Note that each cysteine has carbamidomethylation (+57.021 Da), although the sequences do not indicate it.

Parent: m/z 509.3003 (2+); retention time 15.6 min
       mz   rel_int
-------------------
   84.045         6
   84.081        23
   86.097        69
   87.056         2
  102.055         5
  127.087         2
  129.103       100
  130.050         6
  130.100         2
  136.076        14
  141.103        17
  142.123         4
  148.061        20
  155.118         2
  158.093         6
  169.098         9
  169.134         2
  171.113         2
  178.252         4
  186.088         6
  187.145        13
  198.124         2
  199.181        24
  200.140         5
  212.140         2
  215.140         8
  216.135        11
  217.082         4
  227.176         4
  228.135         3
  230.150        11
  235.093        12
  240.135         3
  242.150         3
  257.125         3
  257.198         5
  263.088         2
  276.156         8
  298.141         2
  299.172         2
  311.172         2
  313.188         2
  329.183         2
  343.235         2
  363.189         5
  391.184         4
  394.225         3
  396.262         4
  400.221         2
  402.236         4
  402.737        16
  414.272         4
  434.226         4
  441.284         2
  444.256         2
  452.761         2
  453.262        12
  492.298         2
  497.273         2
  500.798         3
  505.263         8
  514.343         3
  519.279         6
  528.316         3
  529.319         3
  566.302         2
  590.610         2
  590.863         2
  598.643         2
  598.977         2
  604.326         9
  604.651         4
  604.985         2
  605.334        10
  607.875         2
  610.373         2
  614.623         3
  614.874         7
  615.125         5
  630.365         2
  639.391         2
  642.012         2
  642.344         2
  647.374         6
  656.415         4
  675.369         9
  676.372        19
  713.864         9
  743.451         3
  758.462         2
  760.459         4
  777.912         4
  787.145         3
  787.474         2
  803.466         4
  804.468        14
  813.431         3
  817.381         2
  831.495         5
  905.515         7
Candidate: ITKAVAASKE [near certain]
Calculated monoisotopic mass: 1016.5866 Da | Share of listed intensity explained: 32% | Backbone bonds with an ion: 9 of 9 | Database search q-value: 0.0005 | Neutral mass: 1016.586 Da | Residues whose order the peaks leave open: none
What each peak is:
- y1, 148.061
- y2, 276.156
- y3, 363.189
- y4, 434.226
- y5, 505.263
- y6, 604.326
- y7, 675.369
- y8, 803.466
- y8²⁺, 402.236
- y9²⁺, 452.761
- b2, 215.140
- b3, 343.235
- b4, 414.272
- y1-H2O, 130.050
- y7-H2O²⁺, 329.183
- b4-H2O, 396.262
- a2, 187.145
- int(AVA), 242.150
- int(AVAA), 313.188
- imm(E-H2O), 84.045
- imm(K-NH3), 84.081
- imm(L/I), 86.097
- imm(E), 102.055

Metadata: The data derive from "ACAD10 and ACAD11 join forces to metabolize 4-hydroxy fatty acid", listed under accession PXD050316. The sample was obtained from Homo sapiens. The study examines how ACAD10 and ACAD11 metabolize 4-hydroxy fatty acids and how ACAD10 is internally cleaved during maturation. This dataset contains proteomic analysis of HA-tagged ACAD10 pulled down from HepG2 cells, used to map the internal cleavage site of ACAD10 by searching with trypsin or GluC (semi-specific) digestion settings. Cleavage enzyme: Glu-C. Fragmentation was carried out by HCD, with Orbitrap Fusion Lumos as the instrument.